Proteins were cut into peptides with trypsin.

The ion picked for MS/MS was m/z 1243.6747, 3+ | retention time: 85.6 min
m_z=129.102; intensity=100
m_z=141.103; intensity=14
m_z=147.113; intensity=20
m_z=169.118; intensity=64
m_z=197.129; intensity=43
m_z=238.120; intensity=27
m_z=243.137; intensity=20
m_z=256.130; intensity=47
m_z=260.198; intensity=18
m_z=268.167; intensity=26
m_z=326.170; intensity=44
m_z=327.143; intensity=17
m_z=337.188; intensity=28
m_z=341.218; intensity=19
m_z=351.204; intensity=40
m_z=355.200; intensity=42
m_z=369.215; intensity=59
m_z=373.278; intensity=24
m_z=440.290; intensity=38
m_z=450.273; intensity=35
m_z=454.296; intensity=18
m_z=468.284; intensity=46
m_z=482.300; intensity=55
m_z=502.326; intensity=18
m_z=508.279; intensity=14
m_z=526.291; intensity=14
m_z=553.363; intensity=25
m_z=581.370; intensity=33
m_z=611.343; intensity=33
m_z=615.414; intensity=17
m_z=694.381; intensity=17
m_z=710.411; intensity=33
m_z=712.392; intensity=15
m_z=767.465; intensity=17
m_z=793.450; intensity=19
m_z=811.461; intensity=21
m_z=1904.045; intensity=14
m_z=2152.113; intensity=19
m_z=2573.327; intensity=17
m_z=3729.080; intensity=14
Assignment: VPASLLETPIDLSLKPNDPEAENEVLETVLELIK (0.90)
Elemental formula: C167H278N38O57
Calculated mass: 3728.0023 Da
Share of listed intensity explained: 75%
Cleavages seen: 14 of 33
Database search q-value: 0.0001
Neutral mass: 3728.002 Da
Order not fixed by the main ion series: V1-P2, P9-K15, P16-D18, P19-E24, V25-V29, E31-L32
Ions assigned: 147.11 y1 | 260.20 y2 | 502.33 y4 | 615.41 y5 | 2152.11 y19 | 197.13 b2 | 268.17 b3 | 355.20 b4 | 468.28 b5 | 581.37 b6 | 710.41 b7 | 811.46 b8 | 1904.05 b18 | 2573.33 b24 | 129.10 y1-18 | 337.19 b4-18 | 450.27 b5-18 | 793.45 b8-18 | 440.29 a5 | 238.12 PAS-18 internal | 243.14 LE internal | 256.13 PAS internal | 326.17 PID internal | 369.22 PASL internal | 482.30 PASLL internal | 526.29 PIDLS internal | 611.34 PASLLE internal